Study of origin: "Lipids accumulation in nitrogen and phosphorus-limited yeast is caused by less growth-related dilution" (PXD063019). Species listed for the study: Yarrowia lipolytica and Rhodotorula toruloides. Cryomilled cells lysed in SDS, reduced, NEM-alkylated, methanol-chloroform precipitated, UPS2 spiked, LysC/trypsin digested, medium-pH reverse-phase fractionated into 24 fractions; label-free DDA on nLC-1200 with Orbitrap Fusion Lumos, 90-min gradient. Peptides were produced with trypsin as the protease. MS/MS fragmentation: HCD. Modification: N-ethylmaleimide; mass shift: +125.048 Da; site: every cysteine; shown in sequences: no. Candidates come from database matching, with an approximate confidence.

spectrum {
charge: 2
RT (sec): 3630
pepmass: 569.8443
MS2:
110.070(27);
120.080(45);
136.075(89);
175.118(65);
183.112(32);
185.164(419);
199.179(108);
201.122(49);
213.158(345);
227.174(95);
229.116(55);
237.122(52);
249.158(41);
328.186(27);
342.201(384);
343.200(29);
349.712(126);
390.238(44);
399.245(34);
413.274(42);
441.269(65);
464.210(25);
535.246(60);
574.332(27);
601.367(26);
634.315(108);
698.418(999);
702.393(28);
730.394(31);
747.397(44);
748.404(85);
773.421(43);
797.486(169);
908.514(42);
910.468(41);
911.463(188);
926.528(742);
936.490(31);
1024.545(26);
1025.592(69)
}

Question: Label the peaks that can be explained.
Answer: 175.118 (y1); 601.367 (y5); 698.418 (y6); 349.712 (y6(2+)); 797.486 (y7); 399.245 (y7(2+)); 926.528 (y8); 1025.592 (y9); 213.158 (b2); 342.201 (b3); 441.269 (b4); 390.238 (y7-H2O(2+)); 908.514 (y8-H2O); 185.164 (a2); 413.274 (a4); 201.122 (internal-VE-CO); 229.116 (internal-VE); 328.186 (internal-VEV)

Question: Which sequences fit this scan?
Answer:
#1 IVEVPVEVVR (confident, 99%)

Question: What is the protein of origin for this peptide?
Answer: BY PROTMAP: gi|342320351|gb|EGU12292.1| putative Tubulin binding protein [Rhodotorula glutinis ATCC 204091] (FGENESH: predicted gene_18.55, A0A0K3CRB4, Rhodotorula toruloides), residues 1107 to 1116; it is shared, with other genes numbering 2.

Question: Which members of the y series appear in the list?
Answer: y1, y5, y6, y7, y8 and y9.